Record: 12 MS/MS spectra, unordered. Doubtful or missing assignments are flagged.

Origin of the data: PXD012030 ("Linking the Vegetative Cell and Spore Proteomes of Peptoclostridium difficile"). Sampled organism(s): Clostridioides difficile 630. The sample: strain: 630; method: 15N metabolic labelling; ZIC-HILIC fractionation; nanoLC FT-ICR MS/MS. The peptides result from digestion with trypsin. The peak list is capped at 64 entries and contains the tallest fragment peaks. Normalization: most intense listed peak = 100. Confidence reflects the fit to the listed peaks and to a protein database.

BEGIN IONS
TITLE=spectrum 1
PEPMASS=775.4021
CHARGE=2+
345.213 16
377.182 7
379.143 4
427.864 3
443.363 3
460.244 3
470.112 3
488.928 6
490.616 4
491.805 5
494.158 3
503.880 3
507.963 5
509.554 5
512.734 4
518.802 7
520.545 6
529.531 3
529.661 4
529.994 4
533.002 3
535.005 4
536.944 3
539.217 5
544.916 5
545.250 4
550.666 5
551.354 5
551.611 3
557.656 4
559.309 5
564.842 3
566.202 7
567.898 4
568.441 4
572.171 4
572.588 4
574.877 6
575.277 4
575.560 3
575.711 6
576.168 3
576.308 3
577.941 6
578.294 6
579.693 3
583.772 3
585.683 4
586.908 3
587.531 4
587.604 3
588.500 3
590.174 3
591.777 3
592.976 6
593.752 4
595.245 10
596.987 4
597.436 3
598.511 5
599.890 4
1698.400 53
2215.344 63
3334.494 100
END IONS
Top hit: YVNMIEAGIVDPTK 90%
Mass error: +2.5 ppm
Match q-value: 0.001
Precursor neutral mass: 1548.790 Da
Fragment ions: 345.21 = y3 +PTK, 460.24 = y4 +D, 559.31 = y5 +V, 377.18 = b3 +YVN

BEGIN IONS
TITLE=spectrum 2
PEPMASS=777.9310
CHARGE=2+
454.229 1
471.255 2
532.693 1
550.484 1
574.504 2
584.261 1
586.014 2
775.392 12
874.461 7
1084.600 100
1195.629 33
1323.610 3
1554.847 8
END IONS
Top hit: DVKQPLVLTGNENK 60% or something unlisted 40%
Precursor neutral mass: 1553.847 Da
Fragment ions: 775.39 = y7, 874.46 = y8 +V, 1084.60 = y10 +PL, 471.26 = b4, 1195.63 = y11-NH3, 454.23 = b4-NH3, 1554.85 = parent

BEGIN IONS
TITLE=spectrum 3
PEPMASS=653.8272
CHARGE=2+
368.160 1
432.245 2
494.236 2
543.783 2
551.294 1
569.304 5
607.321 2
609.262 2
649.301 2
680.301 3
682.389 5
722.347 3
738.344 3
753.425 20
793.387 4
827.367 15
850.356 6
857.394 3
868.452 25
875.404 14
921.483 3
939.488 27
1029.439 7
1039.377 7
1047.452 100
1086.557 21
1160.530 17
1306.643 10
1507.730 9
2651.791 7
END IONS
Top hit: GYFADALHGDLK 99%
Mass error: +3.4 ppm
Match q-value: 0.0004
Precursor neutral mass: 1305.640 Da
Fragment ions: 432.25 = y4, 569.30 = y5 +H, 682.39 = y6 +L, 753.43 = y7 +A, 868.45 = y8 +D, 939.49 = y9 +A, 1086.56 = y10 +F, 543.78 = y10^2, 368.16 = b3 +GYF, 738.34 = b7, 875.40 = b8 +H, 1047.45 = b10 +GD, 1160.53 = b11 +L, 551.29 = y5-H2O, 921.48 = y9-H2O, 857.39 = b8-H2O, 1029.44 = b10-H2O, 1306.64 = parent

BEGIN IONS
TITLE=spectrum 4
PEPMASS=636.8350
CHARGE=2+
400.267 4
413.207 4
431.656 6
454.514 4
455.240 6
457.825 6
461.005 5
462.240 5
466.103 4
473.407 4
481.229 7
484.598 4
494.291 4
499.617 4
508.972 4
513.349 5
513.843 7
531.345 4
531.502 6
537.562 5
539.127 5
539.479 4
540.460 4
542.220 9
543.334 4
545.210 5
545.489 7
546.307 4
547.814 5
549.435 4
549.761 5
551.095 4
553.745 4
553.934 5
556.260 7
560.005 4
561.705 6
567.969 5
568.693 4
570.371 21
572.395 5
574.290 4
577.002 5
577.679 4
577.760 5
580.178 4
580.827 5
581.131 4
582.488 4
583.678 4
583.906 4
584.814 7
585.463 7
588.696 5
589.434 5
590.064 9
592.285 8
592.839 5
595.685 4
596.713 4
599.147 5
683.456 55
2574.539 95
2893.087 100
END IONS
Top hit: EAMEELGIKPR 90%
Mass error: +0.8 ppm
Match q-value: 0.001
Precursor neutral mass: 1271.655 Da
Fragment ions: 400.27 = y3 +KPR, 513.35 = y4 +I, 570.37 = y5 +G, 683.46 = y6 +L

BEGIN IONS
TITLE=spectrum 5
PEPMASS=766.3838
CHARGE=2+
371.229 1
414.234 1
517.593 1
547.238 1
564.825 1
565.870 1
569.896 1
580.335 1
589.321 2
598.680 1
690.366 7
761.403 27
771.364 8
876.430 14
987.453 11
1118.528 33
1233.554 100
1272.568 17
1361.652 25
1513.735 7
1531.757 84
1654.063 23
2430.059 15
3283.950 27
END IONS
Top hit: AVKDNQDATAEELK 99%
Mass error: +0.3 ppm
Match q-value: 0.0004
Precursor neutral mass: 1530.753 Da
Fragment ions: 589.32 = y5, 690.37 = y6 +T, 761.40 = y7 +A, 876.43 = y8 +D, 1118.53 = y10 +NQ, 1233.55 = y11 +D, 1361.65 = y12 +K, 414.23 = b4, 771.36 = b7 +NQD, 1272.57 = b12, 371.23 = y3-H2O, 987.45 = y9-NH3, 1531.76 = parent

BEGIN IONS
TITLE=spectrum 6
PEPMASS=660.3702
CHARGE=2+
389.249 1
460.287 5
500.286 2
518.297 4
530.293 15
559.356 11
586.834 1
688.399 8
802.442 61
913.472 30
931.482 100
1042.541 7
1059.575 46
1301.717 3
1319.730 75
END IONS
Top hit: FLKENEVATIR 99%
Mass error: +1.0 ppm
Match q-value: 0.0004
Precursor neutral mass: 1318.726 Da
Fragment ions: 460.29 = y4, 559.36 = y5 +V, 688.40 = y6 +E, 802.44 = y7 +N, 1059.58 = y9 +KE, 530.29 = y9^2, 586.83 = y10^2 +L, 518.30 = b4, 931.48 = b8, 500.29 = b4-H2O, 913.47 = b8-H2O, 1319.73 = parent

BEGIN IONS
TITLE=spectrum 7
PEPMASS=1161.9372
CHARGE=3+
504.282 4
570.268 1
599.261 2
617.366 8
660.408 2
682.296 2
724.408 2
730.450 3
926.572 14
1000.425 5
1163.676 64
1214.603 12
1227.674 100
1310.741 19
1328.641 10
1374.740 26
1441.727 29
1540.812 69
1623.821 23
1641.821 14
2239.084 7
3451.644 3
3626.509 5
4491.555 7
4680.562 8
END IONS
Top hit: IVDALQTSDRDNIVTPANWFPGM(ox)PVILPYPK 80% or IVDALQTSDRDNIVTPANWFP(ox)GMPVILPYPK 5%
These differ only in where the modification sits.
Precursor neutral mass: 3482.790 Da
Fragment ions for the first candidate: 504.28 = y4, 617.37 = y5 +L, 730.45 = y6 +I, 926.57 = y8 +PV, 1227.67 = y11 +PGM(ox), 1374.74 = y12 +F, 1214.60 = b11, 1328.64 = b12 +N, 1441.73 = b13 +I, 1540.81 = b14 +V, 1163.68 = y11-CH4SO, 1623.82 = b15-H2O

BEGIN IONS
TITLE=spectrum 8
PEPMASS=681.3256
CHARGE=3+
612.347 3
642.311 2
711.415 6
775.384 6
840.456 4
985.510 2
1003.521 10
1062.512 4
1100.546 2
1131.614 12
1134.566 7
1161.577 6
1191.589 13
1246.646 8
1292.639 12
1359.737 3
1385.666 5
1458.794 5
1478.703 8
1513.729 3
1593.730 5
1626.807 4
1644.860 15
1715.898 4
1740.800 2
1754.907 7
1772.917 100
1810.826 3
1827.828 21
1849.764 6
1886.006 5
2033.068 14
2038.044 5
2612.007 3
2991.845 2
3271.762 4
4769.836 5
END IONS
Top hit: TLSFDGETGPYVQYTHAR 90%
Mass error: +0.4 ppm
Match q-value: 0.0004
Precursor neutral mass: 2040.955 Da
Fragment ions: 775.38 = y6, 1134.57 = y9 +PYV, 1191.59 = y10 +G, 1292.64 = y11 +T, 1478.70 = y13 +GE, 1593.73 = y14 +D, 1740.80 = y15 +F, 1827.83 = y16 +S

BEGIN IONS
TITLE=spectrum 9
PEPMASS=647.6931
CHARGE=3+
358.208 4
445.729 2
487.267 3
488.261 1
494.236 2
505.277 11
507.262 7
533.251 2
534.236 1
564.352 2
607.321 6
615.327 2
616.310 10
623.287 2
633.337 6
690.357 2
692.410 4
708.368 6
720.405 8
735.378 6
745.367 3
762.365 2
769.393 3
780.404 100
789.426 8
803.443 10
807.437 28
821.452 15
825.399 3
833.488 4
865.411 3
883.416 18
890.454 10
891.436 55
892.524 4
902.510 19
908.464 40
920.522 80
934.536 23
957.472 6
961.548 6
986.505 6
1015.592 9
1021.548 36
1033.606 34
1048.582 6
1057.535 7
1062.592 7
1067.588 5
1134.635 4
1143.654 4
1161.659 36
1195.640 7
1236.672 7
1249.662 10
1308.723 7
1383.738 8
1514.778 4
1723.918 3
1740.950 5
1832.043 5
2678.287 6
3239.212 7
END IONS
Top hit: VTLIHQDILQFQFPNK 99%
Mass error: +2.8 ppm
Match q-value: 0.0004
Precursor neutral mass: 1940.057 Da
Fragment ions: 358.21 = y3 +PNK, 505.28 = y4 +F, 633.34 = y5 +Q, 780.40 = y6 +F, 908.46 = y7 +Q, 1021.55 = y8 +L, 1134.64 = y9 +I, 1249.66 = y10 +D, 1514.78 = y12 +HQ, 1740.95 = y14 +LI, 564.35 = b5, 692.41 = b6 +Q, 807.44 = b7 +D, 920.52 = b8 +I, 1033.61 = b9 +L, 1161.66 = b10 +Q, 1308.72 = b11 +F, 487.27 = y4-H2O, 616.31 = y5-NH3, 891.44 = y7-NH3, 1723.92 = y14-NH3, 789.43 = b7-H2O, 902.51 = b8-H2O, 1015.59 = b9-H2O, 1143.65 = b10-H2O, 892.52 = a8, 494.24 = int. IHQD

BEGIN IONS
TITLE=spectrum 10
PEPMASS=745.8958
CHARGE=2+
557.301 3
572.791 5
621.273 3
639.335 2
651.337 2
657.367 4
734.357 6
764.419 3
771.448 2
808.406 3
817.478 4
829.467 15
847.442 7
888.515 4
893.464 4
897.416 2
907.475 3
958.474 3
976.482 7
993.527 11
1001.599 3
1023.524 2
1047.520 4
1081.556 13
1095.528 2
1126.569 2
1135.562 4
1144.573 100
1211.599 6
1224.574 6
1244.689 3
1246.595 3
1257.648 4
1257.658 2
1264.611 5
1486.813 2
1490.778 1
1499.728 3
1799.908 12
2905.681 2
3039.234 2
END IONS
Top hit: ILENQEIDLFEK 90%
Mass error: +7.1 ppm
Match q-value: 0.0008
Precursor neutral mass: 1489.777 Da
Fragment ions: 651.34 = y5, 764.42 = y6 +I, 893.46 = y7 +E, 1135.56 = y9 +NQ, 1264.61 = y10 +E, 1246.60 = y10-H2O, 1490.78 = parent

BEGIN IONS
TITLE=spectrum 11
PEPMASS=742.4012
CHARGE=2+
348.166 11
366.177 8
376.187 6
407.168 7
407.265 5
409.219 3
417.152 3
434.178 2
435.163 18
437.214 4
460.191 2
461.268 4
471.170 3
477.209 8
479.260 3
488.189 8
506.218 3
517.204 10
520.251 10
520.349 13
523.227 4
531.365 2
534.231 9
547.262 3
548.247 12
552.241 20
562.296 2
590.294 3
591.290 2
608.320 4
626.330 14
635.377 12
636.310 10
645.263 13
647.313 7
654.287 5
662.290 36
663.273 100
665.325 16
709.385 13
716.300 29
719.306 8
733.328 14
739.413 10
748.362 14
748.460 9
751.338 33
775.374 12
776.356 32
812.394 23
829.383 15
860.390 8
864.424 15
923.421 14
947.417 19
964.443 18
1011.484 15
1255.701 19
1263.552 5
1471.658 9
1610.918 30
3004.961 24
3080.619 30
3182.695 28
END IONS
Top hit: NVAQGEHLDIFLK 90%
Mass error: +3.2 ppm
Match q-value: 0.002
Precursor neutral mass: 1482.788 Da
Fragment ions: 407.27 = y3 +FLK, 520.35 = y4 +I, 635.38 = y5 +D, 748.46 = y6 +L, 964.44 = b9, 719.31 = b7-NH3, 947.42 = b9-NH3

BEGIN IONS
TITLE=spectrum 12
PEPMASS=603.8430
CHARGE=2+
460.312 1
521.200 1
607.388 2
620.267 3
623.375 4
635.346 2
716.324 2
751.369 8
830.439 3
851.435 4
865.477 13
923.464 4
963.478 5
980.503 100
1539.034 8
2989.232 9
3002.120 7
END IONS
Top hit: IIDNQYVITK 90%
Mass error: +4.9 ppm
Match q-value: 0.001
Precursor neutral mass: 1205.671 Da
Fragment ions: 460.31 = y4, 623.38 = y5 +Y, 865.48 = y7 +NQ, 980.50 = y8 +D, 963.48 = y8-NH3, 521.20 = int. DNQY